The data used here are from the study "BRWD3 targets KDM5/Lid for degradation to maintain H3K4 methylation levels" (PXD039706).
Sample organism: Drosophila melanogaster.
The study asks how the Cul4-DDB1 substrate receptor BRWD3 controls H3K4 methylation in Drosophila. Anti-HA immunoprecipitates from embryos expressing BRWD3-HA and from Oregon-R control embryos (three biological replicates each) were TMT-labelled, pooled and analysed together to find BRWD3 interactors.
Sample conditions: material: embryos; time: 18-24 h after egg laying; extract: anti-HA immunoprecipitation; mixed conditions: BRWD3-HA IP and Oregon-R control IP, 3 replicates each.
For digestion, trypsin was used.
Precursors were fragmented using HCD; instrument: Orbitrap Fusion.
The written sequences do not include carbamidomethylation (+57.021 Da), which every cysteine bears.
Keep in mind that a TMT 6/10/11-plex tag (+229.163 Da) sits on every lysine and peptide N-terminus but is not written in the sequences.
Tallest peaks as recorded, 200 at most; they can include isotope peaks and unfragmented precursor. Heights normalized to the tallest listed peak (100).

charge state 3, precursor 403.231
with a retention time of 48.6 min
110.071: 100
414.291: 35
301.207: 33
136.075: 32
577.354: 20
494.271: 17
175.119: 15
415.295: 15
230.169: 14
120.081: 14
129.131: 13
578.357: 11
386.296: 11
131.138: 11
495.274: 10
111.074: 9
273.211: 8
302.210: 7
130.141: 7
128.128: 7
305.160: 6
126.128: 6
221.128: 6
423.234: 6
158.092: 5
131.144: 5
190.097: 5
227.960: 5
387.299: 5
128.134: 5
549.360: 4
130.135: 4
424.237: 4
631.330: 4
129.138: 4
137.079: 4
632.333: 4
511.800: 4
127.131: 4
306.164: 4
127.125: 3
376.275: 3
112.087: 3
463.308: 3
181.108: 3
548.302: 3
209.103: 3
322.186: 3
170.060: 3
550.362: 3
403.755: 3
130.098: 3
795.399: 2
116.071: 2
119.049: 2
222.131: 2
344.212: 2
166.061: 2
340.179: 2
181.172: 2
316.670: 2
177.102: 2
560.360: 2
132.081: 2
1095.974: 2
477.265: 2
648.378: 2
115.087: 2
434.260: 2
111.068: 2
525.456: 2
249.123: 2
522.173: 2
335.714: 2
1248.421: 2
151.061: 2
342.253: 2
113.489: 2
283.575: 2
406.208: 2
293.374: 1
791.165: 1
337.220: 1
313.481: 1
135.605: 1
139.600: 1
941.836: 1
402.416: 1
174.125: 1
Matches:
* AIYHATFR 99%
Modifications: only the fixed ones; Formula: C54[13C]4H87N14[15N]O13; Bond coverage: 7 of 7; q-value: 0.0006; Protein: Proteasome subunit beta (Prosbeta5, Q9NHX7); Order taken from the database: none
Assignments:
ion	m/z
imm. H	110.071
imm. H 13C	111.074
imm. R-NH3	112.087
imm. F	120.081
reporter ion	126.128
reporter ion	127.125
reporter ion	127.131
reporter ion	128.128
reporter ion	128.134
reporter ion	129.131
reporter ion	129.138
reporter ion	130.135
reporter ion	130.141
reporter ion	131.138
reporter ion	131.144
imm. Y	136.075
imm. Y 13C	137.079
y1-NH3	158.092
y1	175.119
int(HA-CO)	181.108
int(HA)	209.103
int(TF-CO)	221.128
int(TF-CO) 13C	222.131
tag ion	230.169
int(TF)	249.123
a1	273.211
b1	301.207
b1 13C	302.210
y2-NH3	305.160
y2	322.186
a2	386.296
a2 13C	387.299
y3-NH3	406.208
b2	414.291
b2 13C	415.295
y3	423.234
y4	494.271
y4 13C	495.274
a3	549.360
a3 13C	550.362
b3	577.354
b3 13C	578.357
y5	631.330